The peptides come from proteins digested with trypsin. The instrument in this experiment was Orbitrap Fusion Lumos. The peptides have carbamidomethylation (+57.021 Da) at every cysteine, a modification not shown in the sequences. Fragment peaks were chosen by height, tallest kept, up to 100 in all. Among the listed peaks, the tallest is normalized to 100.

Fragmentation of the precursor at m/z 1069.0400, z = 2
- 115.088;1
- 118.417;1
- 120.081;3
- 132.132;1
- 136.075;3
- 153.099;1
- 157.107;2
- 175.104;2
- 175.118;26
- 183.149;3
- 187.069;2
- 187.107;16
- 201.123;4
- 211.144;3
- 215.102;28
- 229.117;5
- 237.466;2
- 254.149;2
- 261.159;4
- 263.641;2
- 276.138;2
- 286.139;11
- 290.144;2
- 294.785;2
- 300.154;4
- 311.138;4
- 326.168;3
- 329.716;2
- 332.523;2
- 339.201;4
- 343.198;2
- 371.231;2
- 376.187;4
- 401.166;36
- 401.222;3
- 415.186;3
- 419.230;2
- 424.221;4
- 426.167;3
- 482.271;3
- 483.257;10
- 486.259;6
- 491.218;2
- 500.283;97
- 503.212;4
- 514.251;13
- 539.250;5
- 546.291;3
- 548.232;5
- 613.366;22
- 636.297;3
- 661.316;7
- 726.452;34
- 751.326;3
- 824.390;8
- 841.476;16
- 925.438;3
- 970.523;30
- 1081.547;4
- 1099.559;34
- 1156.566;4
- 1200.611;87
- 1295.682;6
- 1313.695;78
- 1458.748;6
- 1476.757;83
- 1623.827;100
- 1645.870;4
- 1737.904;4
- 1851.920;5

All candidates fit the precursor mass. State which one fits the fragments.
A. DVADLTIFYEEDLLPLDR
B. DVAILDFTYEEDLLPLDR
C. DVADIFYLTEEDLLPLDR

(C)
Per candidate, the matched b and y ions number 14 for A, 11 for B and 19 for C.

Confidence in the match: near certain
Fragment ions:
imm F	120.081
imm Y	136.075
y1-H2O+	157.107
y1+	175.118
int. LP-CO	183.149
int. AD	187.069
a2+	187.107
int. DI-CO	201.123
int. LP	211.144
b2+	215.102
int. DI	229.117
int. IF	261.159
b3+	286.139
y2+	290.144
int. ADI	300.154
int. FY	311.138
int. PLD	326.168
int. DIF	376.187
b4+	401.166
int. IFY	424.221
y4-H2O+	482.271
y4-NH3+	483.257
a5+	486.259
y4+	500.283
b5+	514.251
int. DIFY	539.250
y5+	613.366
b6+	661.316
y6+	726.452
b7+	824.390
y7+	841.476
y8+	970.523
y9-H2O+	1081.547
y9+	1099.559
y10+	1200.611
y11-H2O+	1295.682
y11+	1313.695
y12-H2O+	1458.748
y12+	1476.757
y13+	1623.827
y15+	1851.920